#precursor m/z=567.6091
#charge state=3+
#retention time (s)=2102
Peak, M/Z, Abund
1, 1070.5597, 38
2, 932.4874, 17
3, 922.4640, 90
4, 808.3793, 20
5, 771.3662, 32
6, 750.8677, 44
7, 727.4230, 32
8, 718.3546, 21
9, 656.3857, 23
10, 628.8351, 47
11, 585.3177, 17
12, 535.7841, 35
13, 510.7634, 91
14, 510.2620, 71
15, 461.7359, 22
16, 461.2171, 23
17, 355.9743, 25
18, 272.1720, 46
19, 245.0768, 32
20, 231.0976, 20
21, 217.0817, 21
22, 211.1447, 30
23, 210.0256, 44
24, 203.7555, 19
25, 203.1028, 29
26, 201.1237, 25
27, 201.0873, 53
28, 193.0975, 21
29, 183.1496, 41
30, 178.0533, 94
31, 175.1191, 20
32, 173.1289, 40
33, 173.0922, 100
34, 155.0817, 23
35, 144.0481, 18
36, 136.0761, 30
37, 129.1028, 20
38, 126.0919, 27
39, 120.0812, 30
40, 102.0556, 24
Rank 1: AEDESVDDLAQQKPR
Assignment confidence: 0.99
Molecular formula: C69H113N21O29 | Matched intensity: 33% | From protein: U4/U6.U5 tri-snRNP-associated protein 1 (SART1, O43290) | Protein positions: 317-331 | Protein's organism: Homo sapiens | Precursor neutral mass: 1699.805 Da | Specificity: one end was not made by the enzyme | Order not fixed by the main ion series: A1-E2, D3-E4, D7-L9, Q11-K13
Explained peaks: 175.1191: y1+, 272.1720: y2+, 656.3857: y5+, 727.4230: y6+, 1070.5597: y9+, 535.7841: y9++, 585.3177: y10++, 628.8351: y11++, 750.8677: y13++, 201.0873: b2+, 173.0922: a2+, 102.0556: immonium E

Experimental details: The analysed material came from Homo sapiens. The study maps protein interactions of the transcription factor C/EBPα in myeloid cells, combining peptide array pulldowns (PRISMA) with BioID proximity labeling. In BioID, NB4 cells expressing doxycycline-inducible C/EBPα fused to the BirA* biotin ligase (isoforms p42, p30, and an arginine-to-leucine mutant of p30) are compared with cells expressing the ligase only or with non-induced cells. Conditions of this sample: strain: NB4; material: cells; extract: neutravidin pulldown of biotinylated proteins; method: BioID, label-free DDA, Q Exactive HF-X. Digest: trypsin. Fragmented by HCD.